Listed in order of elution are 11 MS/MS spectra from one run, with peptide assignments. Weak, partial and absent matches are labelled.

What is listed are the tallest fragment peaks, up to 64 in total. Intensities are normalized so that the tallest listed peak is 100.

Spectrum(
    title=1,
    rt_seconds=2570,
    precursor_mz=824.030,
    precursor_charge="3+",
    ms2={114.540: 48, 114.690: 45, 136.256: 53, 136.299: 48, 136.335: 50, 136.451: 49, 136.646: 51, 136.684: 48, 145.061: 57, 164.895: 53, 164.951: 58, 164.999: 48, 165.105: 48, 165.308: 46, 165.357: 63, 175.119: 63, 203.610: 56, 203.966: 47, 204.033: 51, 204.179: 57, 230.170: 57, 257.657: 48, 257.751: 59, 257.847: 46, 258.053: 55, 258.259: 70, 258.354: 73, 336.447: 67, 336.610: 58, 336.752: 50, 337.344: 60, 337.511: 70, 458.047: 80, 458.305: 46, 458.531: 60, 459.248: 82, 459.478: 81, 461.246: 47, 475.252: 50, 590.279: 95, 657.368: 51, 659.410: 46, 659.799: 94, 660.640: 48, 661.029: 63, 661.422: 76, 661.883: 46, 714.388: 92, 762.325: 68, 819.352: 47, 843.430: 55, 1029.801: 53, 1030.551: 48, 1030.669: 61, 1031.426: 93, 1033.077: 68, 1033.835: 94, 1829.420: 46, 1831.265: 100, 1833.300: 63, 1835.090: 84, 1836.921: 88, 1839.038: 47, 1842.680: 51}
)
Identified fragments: y1 +R = 175.119, y4 +ANT = 461.246, y6 +PV = 657.368, y7 +G = 714.388, y8 +E = 843.430, b3 +[TMT6plex]-GGM = 475.252, b4 +D = 590.279, b6 +GD = 762.325, b7 +G = 819.352, cleaved tag = 230.170
Peptide: [TMT6plex]-GGMDGDGSGSGSGSGSGSEGPVANTR at M+1 0.90
Chemical formula: C91[13C]4H154N31[15N]O43S
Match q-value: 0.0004

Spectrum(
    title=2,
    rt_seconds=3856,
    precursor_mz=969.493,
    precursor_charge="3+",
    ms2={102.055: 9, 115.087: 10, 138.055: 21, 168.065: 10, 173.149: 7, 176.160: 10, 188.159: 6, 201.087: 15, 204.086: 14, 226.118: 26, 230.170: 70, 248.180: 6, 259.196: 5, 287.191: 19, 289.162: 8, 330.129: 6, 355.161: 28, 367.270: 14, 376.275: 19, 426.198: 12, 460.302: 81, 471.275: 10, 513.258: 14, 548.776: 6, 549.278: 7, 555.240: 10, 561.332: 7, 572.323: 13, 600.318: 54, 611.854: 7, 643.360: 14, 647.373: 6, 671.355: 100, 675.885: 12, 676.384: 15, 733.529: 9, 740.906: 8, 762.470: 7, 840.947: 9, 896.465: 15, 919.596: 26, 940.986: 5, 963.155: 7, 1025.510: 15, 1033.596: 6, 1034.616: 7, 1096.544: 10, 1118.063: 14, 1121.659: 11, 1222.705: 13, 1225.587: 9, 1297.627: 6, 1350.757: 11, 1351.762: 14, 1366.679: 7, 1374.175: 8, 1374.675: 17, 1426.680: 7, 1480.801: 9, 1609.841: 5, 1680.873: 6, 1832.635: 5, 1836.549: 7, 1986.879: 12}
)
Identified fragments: y1 +K[TMT6plex] = 376.275, y2 +K[TMT6plex] = 733.529, y2++ = 367.270, y4 +GE = 919.596, y4++ = 460.302, y5 +D = 1034.616, y6 +S = 1121.659, y6++ = 561.332, y7 +T = 1222.705, y7++ = 611.854, y8++ +A = 647.373, y9 +G = 1350.757, y9++ = 675.885, b1 +[TMT6plex]-G = 287.191, b3 +PS = 471.275, b4 +E = 600.318, b5 +A = 671.355, b7 +PQ = 896.465, b8 +E = 1025.510, b9 +A = 1096.544, b10 +E = 1225.587, a1 = 259.196, a4 = 572.323, a5 = 643.360, precursor-NH3+++ = 963.155, internal-EA = 201.087, internal-PQ = 226.118, internal-EAE = 330.129, internal-PQE = 355.161, internal-EAPQ = 426.198, internal-PQEAE = 555.240, immonium E = 102.055, cleaved tag = 230.170, y9++ 13C = 676.384, y9 13C = 1351.762
Peptide: [TMT6plex]-GPSEAPQEAEAEEGATSDGEK[TMT6plex]K[TMT6plex] at M+2 0.99
Chemical formula: C113[13C]12H201N28[15N]3O47
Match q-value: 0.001

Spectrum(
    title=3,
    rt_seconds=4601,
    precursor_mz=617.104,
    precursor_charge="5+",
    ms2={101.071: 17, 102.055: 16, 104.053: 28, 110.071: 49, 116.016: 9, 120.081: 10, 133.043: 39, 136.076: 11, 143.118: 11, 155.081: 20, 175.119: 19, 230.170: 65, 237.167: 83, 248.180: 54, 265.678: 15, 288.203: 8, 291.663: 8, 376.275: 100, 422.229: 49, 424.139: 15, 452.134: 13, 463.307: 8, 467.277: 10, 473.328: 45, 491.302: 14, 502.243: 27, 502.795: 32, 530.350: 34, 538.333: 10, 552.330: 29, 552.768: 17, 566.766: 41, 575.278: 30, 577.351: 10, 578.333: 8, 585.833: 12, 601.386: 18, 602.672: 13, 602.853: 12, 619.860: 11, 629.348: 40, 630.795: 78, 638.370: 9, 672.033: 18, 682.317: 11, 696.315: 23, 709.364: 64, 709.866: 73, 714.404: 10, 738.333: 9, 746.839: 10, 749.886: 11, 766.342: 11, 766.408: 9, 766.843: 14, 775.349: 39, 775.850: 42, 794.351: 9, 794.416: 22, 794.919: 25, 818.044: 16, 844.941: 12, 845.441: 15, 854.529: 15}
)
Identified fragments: y1 +K[TMT6plex] = 376.275, y2 +P = 473.328, y2++ = 237.167, y3 +G = 530.350, y3++ = 265.678, y4 +A = 601.386, y7 +PGV = 854.529, y9++ +C[Carbamidomethyl]R = 585.833, y10++ +S = 629.348, y11++ +C[Carbamidomethyl] = 709.364, y13++ +GL = 794.416, y14++ +T = 844.941, b6++ = 422.229, b7++ +C[Carbamidomethyl] = 502.243, b8++ +E = 566.766, b9++ +Q = 630.795, b10++ +M = 696.315, b11++ +T = 746.839, b12++ +G = 775.349, b12-H2O++ = 766.342, b12-NH3++ = 766.843, internal-PG = 155.081, immonium Q = 101.071, immonium E = 102.055, immonium M = 104.053, immonium C(cam) = 133.043, cleaved tag = 230.170, y11++ 13C = 709.866, b12++ 13C = 775.850, y13++ 13C = 794.919, y14++ 13C = 845.441
Peptide: [TMT6plex]-GAVRDDC[Carbamidomethyl]EQMTGLC[Carbamidomethyl]SC[Carbamidomethyl]RPGVAGPK[TMT6plex] at M+2 0.99
Chemical formula: C119[13C]8H213N37[15N]2O41S4
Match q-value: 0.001

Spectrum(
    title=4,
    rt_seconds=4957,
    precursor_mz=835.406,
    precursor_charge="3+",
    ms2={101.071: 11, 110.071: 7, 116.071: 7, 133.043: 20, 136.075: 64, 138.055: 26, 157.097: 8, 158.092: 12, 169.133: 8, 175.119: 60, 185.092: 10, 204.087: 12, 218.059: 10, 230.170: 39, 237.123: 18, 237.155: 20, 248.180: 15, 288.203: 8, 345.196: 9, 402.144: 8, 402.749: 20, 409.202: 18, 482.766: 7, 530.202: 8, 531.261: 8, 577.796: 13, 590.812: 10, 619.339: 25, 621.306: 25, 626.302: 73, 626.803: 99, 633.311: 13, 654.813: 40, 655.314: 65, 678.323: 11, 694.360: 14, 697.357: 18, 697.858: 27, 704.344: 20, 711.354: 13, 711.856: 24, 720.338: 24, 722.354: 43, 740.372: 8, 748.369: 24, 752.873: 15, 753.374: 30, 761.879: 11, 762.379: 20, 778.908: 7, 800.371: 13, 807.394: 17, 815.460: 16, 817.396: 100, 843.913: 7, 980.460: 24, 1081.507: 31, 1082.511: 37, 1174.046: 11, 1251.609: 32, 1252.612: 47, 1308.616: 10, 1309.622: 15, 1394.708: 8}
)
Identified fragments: y1 +R = 175.119, y2 +L = 288.203, y5 +GC[Carbamidomethyl]Q = 633.311, y6 +S = 720.338, y7 +P = 817.396, y7++ = 409.202, y8 +Y = 980.460, y9 +T = 1081.507, b2++ +[TMT6plex]-SR = 237.155, b9++ = 626.302, b10 +G = 1308.616, b10++ = 654.813, b11++ +I = 711.354, b12++ +T = 761.879, y1-NH3 = 158.092, y7-NH3 = 800.371, b3-NH3 = 619.339, b5-NH3 = 815.460, b12-H2O++ = 752.873, precursor++ = 1251.609, internal-PS-CO = 157.097, internal-PS = 185.092, internal-C[Carbamidomethyl]G = 218.059, internal-PSGC[Carbamidomethyl] = 402.144, internal-PSGC[Carbamidomethyl]Q = 530.202, immonium Q = 101.071, immonium C(cam) = 133.043, immonium Y = 136.075, cleaved tag = 230.170, b9++ 13C = 626.803, b10++ 13C = 655.314, b11++ 13C = 711.856, b12-H2O++ 13C = 753.374, b12++ 13C = 762.379, y9 13C = 1082.511, b10 13C = 1309.622
Peptide: [TMT6plex]-SRYPVC[Carbamidomethyl]GSN[Deamidated]GITYPSGC[Carbamidomethyl]QLR at M+2 0.90
Chemical formula: C103[13C]4H169N30[15N]O34S2

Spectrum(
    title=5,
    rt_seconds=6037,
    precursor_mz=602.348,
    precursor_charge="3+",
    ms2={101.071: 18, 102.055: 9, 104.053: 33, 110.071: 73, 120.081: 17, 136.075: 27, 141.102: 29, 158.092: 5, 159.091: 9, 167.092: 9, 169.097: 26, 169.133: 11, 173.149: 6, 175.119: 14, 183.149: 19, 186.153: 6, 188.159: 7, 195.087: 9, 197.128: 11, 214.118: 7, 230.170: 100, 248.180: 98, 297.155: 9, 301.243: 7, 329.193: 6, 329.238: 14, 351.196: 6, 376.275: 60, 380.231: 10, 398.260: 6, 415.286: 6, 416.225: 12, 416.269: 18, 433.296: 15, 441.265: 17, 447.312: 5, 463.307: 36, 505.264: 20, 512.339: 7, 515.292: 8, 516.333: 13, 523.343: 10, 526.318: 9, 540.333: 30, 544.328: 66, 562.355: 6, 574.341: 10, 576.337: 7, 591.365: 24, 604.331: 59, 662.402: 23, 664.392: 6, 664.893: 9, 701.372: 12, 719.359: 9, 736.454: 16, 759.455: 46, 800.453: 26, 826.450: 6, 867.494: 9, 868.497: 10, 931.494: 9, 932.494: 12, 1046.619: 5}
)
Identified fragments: y1 +K[TMT6plex] = 376.275, y2 +S = 463.307, y3 +Q = 591.365, y4 +A = 662.402, y5 +P = 759.455, y5++ = 380.231, b3 +[TMT6plex]-M[Oxidation]GA = 505.264, b4 +V = 604.331, b6 +PV = 800.453, b7 +M = 931.494, y3-NH3 = 574.341, b3-CH4SO = 441.265, b4-CH4SO = 540.333, b6-CH4SO = 736.454, b7-CH4SO = 867.494, a4 = 576.337, internal-PAQ = 297.155, immonium Q = 101.071, immonium M = 104.053, cleaved tag = 230.170, b7-CH4SO 13C = 868.497, b7 13C = 932.494
Peptide: [TMT6plex]-M[Oxidation]GAVPVMIPAQSK[TMT6plex] at M+2 0.99
Chemical formula: C74[13C]8H141N17[15N]2O21S2
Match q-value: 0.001

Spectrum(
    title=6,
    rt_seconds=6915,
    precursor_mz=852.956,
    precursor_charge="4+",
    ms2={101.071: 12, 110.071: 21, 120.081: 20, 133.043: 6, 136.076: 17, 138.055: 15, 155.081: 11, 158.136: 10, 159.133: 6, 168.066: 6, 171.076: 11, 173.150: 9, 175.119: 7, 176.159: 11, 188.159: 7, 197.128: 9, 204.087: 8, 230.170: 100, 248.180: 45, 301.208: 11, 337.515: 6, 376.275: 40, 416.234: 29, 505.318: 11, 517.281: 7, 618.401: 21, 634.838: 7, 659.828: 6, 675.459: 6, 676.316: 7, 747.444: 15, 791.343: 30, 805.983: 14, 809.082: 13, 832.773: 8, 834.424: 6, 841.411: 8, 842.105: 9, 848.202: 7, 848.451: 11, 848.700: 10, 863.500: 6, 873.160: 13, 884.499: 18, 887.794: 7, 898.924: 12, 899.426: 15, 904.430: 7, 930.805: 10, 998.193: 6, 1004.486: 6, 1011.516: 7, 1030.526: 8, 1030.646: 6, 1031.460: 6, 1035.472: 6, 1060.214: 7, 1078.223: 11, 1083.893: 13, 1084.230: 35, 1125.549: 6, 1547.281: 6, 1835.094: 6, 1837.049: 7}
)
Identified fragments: y1 +K[TMT6plex] = 376.275, y2 +E = 505.318, y3 +L = 618.401, y4 +E = 747.444, y5 +H = 884.499, y10++ = 805.983, y11++ +D = 863.500, b1 +[TMT6plex]-A = 301.208, b2 +D = 416.234, b4 +ME = 676.316, b5 +D = 791.343, b6 +L = 904.430, b7 +M = 1035.472, b11++ = 841.411, b12++ +D = 898.924, precursor-NH3++++ = 848.202, immonium H = 110.071, cleaved tag = 230.170, precursor-NH3++++ 13C = 848.451, precursor-NH3++++ 13C2 = 848.700, b12++ 13C = 899.426
Peptide: [TMT6plex]-ADMEDLMSSK[TMT6plex]DDVGK[TMT6plex]NVHELEK[TMT6plex] at M+2 0.99
Chemical formula: C134[13C]16H248N32[15N]4O48S2
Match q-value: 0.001

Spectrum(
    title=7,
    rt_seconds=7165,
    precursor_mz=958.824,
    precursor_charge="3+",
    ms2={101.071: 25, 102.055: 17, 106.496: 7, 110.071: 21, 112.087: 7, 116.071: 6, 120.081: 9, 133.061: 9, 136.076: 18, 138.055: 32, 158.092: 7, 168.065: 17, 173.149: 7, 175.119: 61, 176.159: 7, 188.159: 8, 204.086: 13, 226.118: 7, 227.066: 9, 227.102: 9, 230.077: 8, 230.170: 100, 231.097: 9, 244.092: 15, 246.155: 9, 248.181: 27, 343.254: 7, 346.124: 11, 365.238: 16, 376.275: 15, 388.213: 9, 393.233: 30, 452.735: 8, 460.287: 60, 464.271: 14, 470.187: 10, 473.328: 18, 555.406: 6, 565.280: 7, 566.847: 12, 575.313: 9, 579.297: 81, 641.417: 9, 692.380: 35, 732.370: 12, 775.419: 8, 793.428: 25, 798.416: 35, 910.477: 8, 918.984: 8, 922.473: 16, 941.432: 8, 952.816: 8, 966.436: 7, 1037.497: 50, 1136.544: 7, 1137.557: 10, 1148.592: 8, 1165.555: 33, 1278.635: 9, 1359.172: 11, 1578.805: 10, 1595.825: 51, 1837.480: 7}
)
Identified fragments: y1 +R = 175.119, y2 +A = 246.155, y4 +TI = 460.287, y5 +D = 575.313, y8++ +SLK[TMT6plex] = 566.847, b1 +[TMT6plex]-Y = 393.233, b2 +A = 464.271, b3 +D = 579.297, b4 +L = 692.380, b5 +T = 793.428, b6 +E = 922.473, b7 +D = 1037.497, b8 +Q = 1165.555, b9 +L = 1278.635, y1-NH3 = 158.092, y12-H2O = 1578.805, y14-H2O++ = 910.477, b5-H2O = 775.419, a1 = 365.238, a8 = 1137.557, precursor-H2O+++ = 952.816, internal-TE = 231.097, internal-DQ = 244.092, internal-TED = 346.124, immonium Q = 101.071, immonium E = 102.055, immonium R-NH3 = 112.087, immonium Y = 136.076, cleaved tag = 230.170
Peptide: [TMT6plex]-YADLTEDQLPSC[Trioxidation]ESLK[TMT6plex]DTIAR 0.85
Chemical formula: C116[13C]8H202N28[15N]2O45S

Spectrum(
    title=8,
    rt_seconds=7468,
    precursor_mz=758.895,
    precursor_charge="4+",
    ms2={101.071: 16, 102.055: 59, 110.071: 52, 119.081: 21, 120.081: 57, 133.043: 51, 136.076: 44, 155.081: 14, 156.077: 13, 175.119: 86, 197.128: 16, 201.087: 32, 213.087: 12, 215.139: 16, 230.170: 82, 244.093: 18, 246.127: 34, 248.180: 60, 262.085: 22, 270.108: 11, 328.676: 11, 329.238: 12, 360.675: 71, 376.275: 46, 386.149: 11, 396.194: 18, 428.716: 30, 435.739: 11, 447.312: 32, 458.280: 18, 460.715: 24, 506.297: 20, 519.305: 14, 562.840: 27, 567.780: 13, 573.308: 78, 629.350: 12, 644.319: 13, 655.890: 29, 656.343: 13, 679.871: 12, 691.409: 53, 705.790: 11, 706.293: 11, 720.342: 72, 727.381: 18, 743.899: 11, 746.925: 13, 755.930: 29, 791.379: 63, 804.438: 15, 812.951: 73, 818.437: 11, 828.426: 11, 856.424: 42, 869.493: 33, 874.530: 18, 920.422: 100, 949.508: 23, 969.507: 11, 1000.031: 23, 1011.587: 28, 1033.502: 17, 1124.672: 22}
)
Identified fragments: y1 +R = 175.119, y5 = 874.530, y6 +H = 1011.587, y6++ = 506.297, y7 +L = 1124.672, y7++ = 562.840, y9++ +SV = 655.890, y10++ +A = 691.409, y11++ +E = 755.930, y12++ +N = 812.951, y13++ +L = 869.493, y14++ +C[Carbamidomethyl] = 949.508, y15++ +T = 1000.031, b1 +[TMT6plex]-V = 329.238, b2 +E = 458.280, b3 +D = 573.308, b4 +M[Oxidation] = 720.342, b5 +A = 791.379, b6 +E = 920.422, b7 +L = 1033.502, y11-H2O++ = 746.925, y12-NH3++ = 804.438, b4-CH4SO = 656.343, b5-CH4SO = 727.381, b6-CH4SO = 856.424, b7-CH4SO = 969.507, internal-LT-H2O = 197.128, internal-AE = 201.087, internal-LT = 215.139, internal-NE = 244.093, internal-TC[Carbamidomethyl] = 262.085, immonium E = 102.055, immonium H = 110.071, immonium C(cam) = 133.043, cleaved tag = 230.170
Peptide: [TMT6plex]-VEDM[Oxidation]AELTC[Carbamidomethyl]LNEASVLHNLK[TMT6plex]DR at M+1 0.99
Chemical formula: C122[13C]8H217N33[15N]2O43S2
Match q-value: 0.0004

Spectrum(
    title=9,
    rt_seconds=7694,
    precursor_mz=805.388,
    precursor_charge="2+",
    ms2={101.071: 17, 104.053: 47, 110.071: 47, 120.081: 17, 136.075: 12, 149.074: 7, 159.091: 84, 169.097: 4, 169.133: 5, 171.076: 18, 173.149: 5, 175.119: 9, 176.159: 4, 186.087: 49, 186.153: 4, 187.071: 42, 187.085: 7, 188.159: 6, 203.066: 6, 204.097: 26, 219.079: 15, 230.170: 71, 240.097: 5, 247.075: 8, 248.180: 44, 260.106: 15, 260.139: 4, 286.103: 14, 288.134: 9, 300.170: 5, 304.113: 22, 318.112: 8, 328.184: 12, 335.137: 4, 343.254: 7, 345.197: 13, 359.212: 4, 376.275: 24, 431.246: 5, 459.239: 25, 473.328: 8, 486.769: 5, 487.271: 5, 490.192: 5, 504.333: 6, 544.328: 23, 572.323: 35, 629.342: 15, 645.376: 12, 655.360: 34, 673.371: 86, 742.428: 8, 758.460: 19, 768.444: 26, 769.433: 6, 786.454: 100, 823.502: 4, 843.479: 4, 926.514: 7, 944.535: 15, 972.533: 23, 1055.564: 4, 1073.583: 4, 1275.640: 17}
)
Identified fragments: y2 +QG = 204.097, y3 +M = 335.137, b1 +[TMT6plex]-D = 345.197, b2 +N = 459.239, b3 +L = 572.323, b4 +T = 673.371, b5 +L = 786.454, b6 +W = 972.533, b7 +T = 1073.583, b9 +SD = 1275.640, y2-H2O = 186.087, y2-NH3 = 187.071, y3-NH3 = 318.112, b4-H2O = 655.360, b5-H2O = 768.444, b5-NH3 = 769.433, b7-H2O = 1055.564, a2 = 431.246, a3 = 544.328, a4 = 645.376, a5 = 758.460, a6 = 944.535, internal-SD = 203.066, internal-DM-CO = 219.079, internal-DM = 247.075, internal-MQ = 260.106, internal-WT-CO = 260.139, internal-TSD-H2O = 286.103, internal-WT = 288.134, internal-LW = 300.170, internal-TSD = 304.113, internal-WTSD = 490.192, immonium Q = 101.071, immonium M = 104.053, immonium W = 159.091, cleaved tag = 230.170
Peptide: [TMT6plex]-DNLTLWTSDMQG 0.99
Chemical formula: C66[13C]4H109N16[15N]O24S
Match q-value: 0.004

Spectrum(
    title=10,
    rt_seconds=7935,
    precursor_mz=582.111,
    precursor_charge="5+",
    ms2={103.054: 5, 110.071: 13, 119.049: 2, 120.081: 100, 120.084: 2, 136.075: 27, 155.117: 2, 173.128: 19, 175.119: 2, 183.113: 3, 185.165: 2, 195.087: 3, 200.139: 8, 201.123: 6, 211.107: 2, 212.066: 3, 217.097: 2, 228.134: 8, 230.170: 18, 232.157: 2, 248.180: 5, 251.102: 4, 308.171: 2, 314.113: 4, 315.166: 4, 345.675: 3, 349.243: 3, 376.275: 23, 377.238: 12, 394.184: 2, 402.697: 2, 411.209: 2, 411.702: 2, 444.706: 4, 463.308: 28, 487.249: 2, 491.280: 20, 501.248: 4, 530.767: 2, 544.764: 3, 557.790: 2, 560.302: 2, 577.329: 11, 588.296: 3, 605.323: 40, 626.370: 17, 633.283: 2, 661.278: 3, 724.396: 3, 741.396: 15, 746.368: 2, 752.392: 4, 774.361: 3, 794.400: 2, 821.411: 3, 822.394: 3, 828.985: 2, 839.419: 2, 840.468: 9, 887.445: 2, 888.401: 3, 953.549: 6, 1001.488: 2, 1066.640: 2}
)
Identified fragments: y1 +K[TMT6plex] = 376.275, y2 +S = 463.308, y2++ = 232.157, y3 +Y = 626.370, y4 +D = 741.396, y5 +V = 840.468, y6 +L = 953.549, y7 +I = 1066.640, b1 +[TMT6plex]-F = 377.238, b2 +N = 491.280, b3 +N = 605.323, b4 +F = 752.392, b5 +S = 839.419, b3-NH3 = 588.296, b5-H2O = 821.411, b5-NH3 = 822.394, a1 = 349.243, a3 = 577.329, a4 = 724.396, internal-SL-CO = 173.128, internal-SL-H2O = 183.113, internal-HG = 195.087, internal-LN-CO = 200.139, internal-SL = 201.123, internal-LN = 228.134, internal-YS = 251.102, internal-GHI = 308.171, internal-SLN = 315.166, immonium H = 110.071, immonium F = 120.081, immonium Y = 136.075, cleaved tag = 230.170
Peptide: [TMT6plex]-FNNFSLNLNTNHGHILVDYSK[TMT6plex] at M+1 0.30; [TMT6plex]-FNNFSLNLN[Deamidated]TNHGHILVDYSK[TMT6plex] 0.25; [TMT6plex]-FNNFSLNLNTN[Deamidated]HGHILVDYSK[TMT6plex] 0.25; [TMT6plex]-FNNFSLN[Deamidated]LNTNHGHILVDYSK[TMT6plex] 0.20
The extra dalton could be deamidation or an isotope peak.

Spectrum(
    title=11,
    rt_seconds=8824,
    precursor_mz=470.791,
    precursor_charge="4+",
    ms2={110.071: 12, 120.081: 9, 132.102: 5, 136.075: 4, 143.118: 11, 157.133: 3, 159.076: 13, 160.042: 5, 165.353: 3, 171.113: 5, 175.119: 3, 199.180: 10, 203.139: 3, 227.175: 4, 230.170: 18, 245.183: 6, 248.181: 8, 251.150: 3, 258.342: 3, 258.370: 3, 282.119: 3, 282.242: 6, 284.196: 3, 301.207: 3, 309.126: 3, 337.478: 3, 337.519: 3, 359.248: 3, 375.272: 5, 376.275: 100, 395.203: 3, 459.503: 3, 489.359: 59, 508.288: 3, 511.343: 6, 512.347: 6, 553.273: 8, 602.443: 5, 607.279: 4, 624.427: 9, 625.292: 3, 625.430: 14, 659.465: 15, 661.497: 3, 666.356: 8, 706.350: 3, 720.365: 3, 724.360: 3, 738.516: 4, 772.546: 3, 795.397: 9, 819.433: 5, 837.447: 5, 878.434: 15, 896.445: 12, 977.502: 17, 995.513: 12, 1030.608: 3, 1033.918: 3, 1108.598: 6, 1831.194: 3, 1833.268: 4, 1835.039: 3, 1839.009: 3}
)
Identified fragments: y1 +K[TMT6plex] = 376.275, y2 +L = 489.359, y2++ = 245.183, y3 +L = 602.443, y4 +G = 659.465, y5 +L = 772.546, b2 +SA = 159.076, b6 = 553.273, b7 +L = 666.356, b8 +E = 795.397, b9 +T = 896.445, b10 +V = 995.513, b11 +I = 1108.598, y1-NH3 = 359.248, b9-H2O = 878.434, b10-H2O = 977.502, internal-LG-CO = 143.118, internal-LG = 171.113, internal-IL-CO = 199.180, internal-IL = 227.175, internal-HL = 251.150, internal-SGH = 282.119, internal-ILG = 284.196, internal-LSGH = 395.203, immonium H = 110.071, cleaved tag = 230.170
Peptide: SALSGHLETVILGLLK[TMT6plex] 0.99
Chemical formula: C83[13C]4H151N20[15N]O24
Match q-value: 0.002

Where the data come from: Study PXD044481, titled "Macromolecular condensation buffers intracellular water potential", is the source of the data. Sampled organism(s): Mus musculus. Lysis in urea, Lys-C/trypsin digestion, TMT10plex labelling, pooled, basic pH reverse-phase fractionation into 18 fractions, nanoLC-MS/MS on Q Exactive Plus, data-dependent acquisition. Conditions of this sample: material: primary lung fibroblasts; tmt channels: control, hypoosmotic, hyperosmotic, low temperature, high temperature (duplicates) mixed in one run. Enzymatic digestion was performed using trypsin. Method used for fragmentation: HCD.